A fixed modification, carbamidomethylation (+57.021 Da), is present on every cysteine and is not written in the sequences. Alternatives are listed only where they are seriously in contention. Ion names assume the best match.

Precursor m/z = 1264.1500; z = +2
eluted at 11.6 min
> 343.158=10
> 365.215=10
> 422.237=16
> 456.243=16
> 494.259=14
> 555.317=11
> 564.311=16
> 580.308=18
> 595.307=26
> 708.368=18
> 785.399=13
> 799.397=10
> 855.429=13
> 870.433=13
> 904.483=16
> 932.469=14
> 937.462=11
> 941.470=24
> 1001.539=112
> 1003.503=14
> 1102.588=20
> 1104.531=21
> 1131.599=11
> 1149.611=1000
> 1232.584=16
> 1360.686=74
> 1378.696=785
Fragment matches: 580.308 [y5+], 708.368 [y6+], 904.483 [y8+], 1001.539 [y9+], 1102.588 [y10+], 1378.696 [y12+], 1360.686 [y12-H2O+], 799.397 [b7-H2O+], 422.237 [internal-PPVQ], 564.311 [internal-PPVQAA]
Possible identities:
  VCVLAHHFGKEFTPPVQAAYQK	0.90
Monoisotopic mass: 2526.2842 Da
Matched intensity: 47%
Organism: Homo sapiens
Measured neutral mass: 2526.285 Da
Order not shown by the fragments: V1-K10, E11-F12, P15-V16, A18-K22

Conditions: Organism of origin: Homo sapiens. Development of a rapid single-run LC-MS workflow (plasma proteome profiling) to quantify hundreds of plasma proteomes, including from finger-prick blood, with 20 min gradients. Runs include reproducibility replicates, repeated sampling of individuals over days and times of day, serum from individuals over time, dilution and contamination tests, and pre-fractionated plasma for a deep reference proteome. Fragmentation type: HCD.